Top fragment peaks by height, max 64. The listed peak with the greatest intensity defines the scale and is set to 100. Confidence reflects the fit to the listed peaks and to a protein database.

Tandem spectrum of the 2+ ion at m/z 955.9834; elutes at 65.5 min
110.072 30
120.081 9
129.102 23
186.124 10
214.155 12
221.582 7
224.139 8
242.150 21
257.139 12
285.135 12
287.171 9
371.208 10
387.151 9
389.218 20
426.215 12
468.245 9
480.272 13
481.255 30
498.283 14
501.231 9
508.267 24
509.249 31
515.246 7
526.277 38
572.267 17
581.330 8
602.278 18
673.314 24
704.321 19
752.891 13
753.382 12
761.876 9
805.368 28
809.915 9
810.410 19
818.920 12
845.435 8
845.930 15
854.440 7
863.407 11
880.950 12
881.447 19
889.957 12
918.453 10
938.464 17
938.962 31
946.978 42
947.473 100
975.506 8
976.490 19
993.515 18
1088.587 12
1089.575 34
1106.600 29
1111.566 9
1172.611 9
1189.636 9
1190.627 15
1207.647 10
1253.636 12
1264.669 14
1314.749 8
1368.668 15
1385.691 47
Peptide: QLFHPEQLITGKEDAAN (likely); QIFHPEQLITGKEDAAN (long shot)
The sequence fits with Ile and with Leu.
Neutral mass: 1909.952 Da
Labelled peaks, assuming the first:
- H immonium, 110.072
- F immonium, 120.081
- internal-GK, 186.124
- a2+, 214.155
- b2-H2O+, 224.139
- b2+, 242.150
- internal-FH-CO, 257.139
- internal-FH, 285.135
- internal-TGK, 287.171
- b3-H2O+, 371.208
- internal-EDAA, 387.151
- b3+, 389.218
- internal-PEQL, 468.245
- a4+, 498.283
- b4-H2O+, 508.267
- b4-NH3+, 509.249
- b4+, 526.277
- internal-PEQLI, 581.330
- y7+, 704.321
- b13-NH3++, 752.891
- y14++, 761.876
- y8+, 805.368
- b14-H2O++, 809.915
- b14-NH3++, 810.410
- b14++, 818.920
- b15-H2O++, 845.435
- b15-NH3++, 845.930
- b15++, 854.440
- b7-NH3+, 863.407
- b16-H2O++, 880.950
- b16-NH3++, 881.447
- b16++, 889.957
- y9+, 918.453
- p-H2O++, 946.978
- p-NH3++, 947.473
- b8-H2O+, 975.506
- b8-NH3+, 976.490
- b8+, 993.515
- b9-H2O+, 1088.587
- b9-NH3+, 1089.575
- b9+, 1106.600
- b10-H2O+, 1189.636
- b10-NH3+, 1190.627
- b10+, 1207.647
- b11+, 1264.669
- y13-NH3+, 1368.668
- y13+, 1385.691

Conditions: The sample is from Homo sapiens. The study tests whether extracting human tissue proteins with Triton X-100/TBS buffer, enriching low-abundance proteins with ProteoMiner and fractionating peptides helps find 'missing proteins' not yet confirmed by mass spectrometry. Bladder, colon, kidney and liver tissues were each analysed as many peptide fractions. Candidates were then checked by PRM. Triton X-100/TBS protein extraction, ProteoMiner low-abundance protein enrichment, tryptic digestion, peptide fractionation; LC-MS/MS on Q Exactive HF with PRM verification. Precursor fragmentation: HCD.